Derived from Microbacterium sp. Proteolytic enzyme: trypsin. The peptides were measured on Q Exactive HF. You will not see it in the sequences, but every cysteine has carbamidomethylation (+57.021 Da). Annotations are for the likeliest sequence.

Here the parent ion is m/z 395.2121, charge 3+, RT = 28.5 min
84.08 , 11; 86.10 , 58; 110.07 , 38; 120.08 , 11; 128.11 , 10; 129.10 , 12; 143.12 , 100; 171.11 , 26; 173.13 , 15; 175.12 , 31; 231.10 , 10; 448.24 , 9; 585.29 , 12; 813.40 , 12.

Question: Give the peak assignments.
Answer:
175.12 y1
448.24 y3
585.29 y4
813.40 y6
171.11 b2
143.12 a2
231.10 int. TE
110.07 immonium H

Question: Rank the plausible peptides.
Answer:
1. AVVTEVHWSR	confident, 99%

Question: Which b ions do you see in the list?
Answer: b2.

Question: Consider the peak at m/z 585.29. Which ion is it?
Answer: The ion at m/z 585.29 is y4, corresponding to the last 4 residues (HWSR), charge 1+.

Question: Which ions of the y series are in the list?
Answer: y1, y3, y4 and y6.